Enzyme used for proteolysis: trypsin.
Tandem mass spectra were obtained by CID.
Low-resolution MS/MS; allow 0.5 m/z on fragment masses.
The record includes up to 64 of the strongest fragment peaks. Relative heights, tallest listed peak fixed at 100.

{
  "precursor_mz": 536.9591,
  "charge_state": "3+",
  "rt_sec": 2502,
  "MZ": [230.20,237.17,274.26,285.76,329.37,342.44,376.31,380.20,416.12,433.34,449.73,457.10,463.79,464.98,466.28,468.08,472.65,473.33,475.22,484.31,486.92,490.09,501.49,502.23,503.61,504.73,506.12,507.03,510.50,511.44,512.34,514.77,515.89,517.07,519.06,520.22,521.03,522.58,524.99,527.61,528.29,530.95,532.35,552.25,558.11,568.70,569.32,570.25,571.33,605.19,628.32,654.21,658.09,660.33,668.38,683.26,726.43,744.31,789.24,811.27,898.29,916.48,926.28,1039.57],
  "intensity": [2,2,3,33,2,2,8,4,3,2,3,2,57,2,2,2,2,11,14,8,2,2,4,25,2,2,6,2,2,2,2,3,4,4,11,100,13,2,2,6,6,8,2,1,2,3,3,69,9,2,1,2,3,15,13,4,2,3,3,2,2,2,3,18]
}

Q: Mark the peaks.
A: 376.31 = y1 +K(+229.16), 473.33 = y2 +P, 237.17 = y2++, 570.25 = y3 +P, 285.76 = y3++, 342.44 = y4++ +L, 475.22 = y6++ +EH, 416.12 = b2 +(+229.16)-EG, 660.33 = b4 +ED, 789.24 = b5 +E, 926.28 = b6 +H, 463.79 = b6++, 1039.57 = b7 +L, 520.22 = b7++, 568.70 = b8++ +P, 466.28 = y6-H2O++, 530.95 = prec-H2O+++, 571.33 = y3 isotope

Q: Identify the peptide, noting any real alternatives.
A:
- (+229.16)-EGEDEHLPPK(+229.16) (confidence 99%)

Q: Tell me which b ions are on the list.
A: b2, b4, b5, b6, b7 and b8.

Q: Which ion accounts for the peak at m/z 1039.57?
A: The peak at m/z 1039.57 is b7: the first 7 residues (EGEDEHL), charge 1+.

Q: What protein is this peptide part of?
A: CXADR-like membrane protein (Clmp, Q8R373), residues 172 to 181.

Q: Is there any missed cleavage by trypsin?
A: Missed sites: 0.